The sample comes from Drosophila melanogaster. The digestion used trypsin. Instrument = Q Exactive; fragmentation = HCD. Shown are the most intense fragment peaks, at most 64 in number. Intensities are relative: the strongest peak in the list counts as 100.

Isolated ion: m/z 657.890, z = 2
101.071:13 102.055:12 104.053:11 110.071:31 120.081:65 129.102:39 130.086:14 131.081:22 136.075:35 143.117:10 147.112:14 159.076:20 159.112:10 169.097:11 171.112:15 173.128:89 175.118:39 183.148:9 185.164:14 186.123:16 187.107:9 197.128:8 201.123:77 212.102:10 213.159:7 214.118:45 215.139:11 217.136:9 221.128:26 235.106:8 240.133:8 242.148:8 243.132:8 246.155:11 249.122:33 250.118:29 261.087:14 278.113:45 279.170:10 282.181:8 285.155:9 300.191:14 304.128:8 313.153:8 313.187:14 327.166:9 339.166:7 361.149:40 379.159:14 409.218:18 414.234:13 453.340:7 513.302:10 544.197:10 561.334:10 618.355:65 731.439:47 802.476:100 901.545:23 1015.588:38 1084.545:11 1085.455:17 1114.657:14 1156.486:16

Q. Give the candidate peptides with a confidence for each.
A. SIVNVAIGSVTVR
Confidence: 0.99

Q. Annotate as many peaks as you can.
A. 175.12 y_1; 561.33 y_5; 618.36 y_6; 731.44 y_7; 802.48 y_8; 901.55 y_9; 1015.59 y_10; 1114.66 y_11; 201.12 b_2; 300.19 b_3; 414.23 b_4; 513.30 b_5; 282.18 b_3-H2O; 173.13 a_2; 242.15 int(AIG); 285.16 int(NVA); 313.19 int(VNV)

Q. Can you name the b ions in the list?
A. b2, b3, b4 and b5.

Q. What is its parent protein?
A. Kinesin heavy chain 73, isoform E (Khc-73, A0A0B4KFR5), residues 1036 to 1048 (not unique: other genes encoding it, 1).